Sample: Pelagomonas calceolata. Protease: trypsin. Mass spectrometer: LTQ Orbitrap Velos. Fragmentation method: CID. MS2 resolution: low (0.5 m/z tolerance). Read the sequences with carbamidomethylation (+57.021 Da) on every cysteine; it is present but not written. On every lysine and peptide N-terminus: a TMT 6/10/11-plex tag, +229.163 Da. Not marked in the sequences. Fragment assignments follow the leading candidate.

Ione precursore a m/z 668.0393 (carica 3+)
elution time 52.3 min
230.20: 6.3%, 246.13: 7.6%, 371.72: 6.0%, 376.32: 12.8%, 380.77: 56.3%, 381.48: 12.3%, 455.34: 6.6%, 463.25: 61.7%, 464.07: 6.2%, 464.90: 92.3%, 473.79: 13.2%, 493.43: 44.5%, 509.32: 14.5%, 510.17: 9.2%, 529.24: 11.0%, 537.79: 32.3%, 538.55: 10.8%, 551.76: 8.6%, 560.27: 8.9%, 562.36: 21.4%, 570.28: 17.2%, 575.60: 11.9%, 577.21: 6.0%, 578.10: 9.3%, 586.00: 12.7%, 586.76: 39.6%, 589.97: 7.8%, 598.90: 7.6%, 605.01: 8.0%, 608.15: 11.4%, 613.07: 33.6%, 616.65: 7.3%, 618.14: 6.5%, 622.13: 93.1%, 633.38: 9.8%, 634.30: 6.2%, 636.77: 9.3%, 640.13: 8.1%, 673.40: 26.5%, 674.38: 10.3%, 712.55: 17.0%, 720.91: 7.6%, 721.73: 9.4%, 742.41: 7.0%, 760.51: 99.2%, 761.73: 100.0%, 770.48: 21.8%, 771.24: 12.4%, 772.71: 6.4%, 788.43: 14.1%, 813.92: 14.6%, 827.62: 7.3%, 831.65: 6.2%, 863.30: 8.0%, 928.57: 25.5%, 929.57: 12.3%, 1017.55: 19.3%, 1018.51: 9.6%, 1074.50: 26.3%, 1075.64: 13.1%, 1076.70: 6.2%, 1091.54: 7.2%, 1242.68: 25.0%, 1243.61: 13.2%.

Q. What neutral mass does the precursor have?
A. By the relation M = (m/z − 1.00728) × 3, M is 2001.096 Da.

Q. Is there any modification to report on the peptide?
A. Modifications to report: none.

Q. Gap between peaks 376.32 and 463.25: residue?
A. They sit 86.93 apart, and that matches serine (S) (residue mass 87.03).

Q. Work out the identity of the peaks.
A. 376.32 y1 +K | 463.25 y2 +S | 562.36 y3 +V | 760.51 y5 +PT | 380.77 y5++ | 831.65 y6 +A | 928.57 y7 +P | 464.90 y7++ | 493.43 y8++ +G | 608.15 y11++ +TGA | 721.73 y13++ +LD | 560.27 b3 +CVA | 673.40 b4 +L | 788.43 b5 +D | 473.79 b7++ +TG | 1017.55 b8 +A | 509.32 b8++ | 1074.50 b9 +G | 537.79 b9++ | 586.76 b10++ +P | 1242.68 b11 +A | 622.13 b11++ | 720.91 b13++ +PT | 813.92 b15++ +VS | 742.41 y5-H2O | 598.90 y11-H2O++ | 577.21 b10-H2O++ | 613.07 b11-H2O++ | 761.73 b14-H2O++ | 770.48 b14++ or b5-H2O | 464.07 y2 isotope | 674.38 b4 isotope | 929.57 y7 isotope | 1018.51 b8 isotope | 1075.64 b9 isotope | 1243.61 b11 isotope

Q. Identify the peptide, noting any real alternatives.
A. CVALDTGAGPAPTVSK
Match confidence: 0.99
Could also be: nothing close

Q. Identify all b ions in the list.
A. b3, b4, b5, b7, b8, b9, b10, b11, b13 and b15.

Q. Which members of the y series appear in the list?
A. y1, y2, y3, y5, y6, y7, y8, y11 and y13.

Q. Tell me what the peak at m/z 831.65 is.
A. The ion observed at m/z 831.65 is y6. It represents the last 6 residues (APTVSK), charge 1+.